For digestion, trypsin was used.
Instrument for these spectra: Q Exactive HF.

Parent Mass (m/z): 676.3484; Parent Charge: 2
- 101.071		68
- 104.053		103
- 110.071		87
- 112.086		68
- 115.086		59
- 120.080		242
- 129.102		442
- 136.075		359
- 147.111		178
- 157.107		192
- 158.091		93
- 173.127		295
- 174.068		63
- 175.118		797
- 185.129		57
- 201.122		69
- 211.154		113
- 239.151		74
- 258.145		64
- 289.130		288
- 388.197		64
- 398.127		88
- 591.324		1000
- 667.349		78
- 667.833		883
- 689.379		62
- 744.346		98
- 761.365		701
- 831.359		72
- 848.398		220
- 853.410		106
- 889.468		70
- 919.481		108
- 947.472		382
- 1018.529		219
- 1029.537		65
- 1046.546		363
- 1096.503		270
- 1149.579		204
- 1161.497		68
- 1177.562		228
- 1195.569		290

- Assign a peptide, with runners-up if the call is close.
  1. RVGWFDSVVMR | 99%

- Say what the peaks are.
  175.118 y1 | 591.324 y5 | 853.410 y7 | 1096.503 y9 | 1195.569 y10 | 761.365 b6 | 848.398 b7 | 947.472 b8 | 1046.546 b9 | 1177.562 b10 | 157.107 y1-H2O | 158.091 y1-NH3 | 289.130 y2-NH3 | 388.197 y3-NH3 | 239.151 b2-NH3 | 744.346 b6-NH3 | 831.359 b7-NH3 | 1149.579 a10 | 667.349 precursor-H2O^2 | 667.833 precursor-NH3^2 | 104.053 immonium M | 112.086 immonium R-NH3 | 120.080 immonium F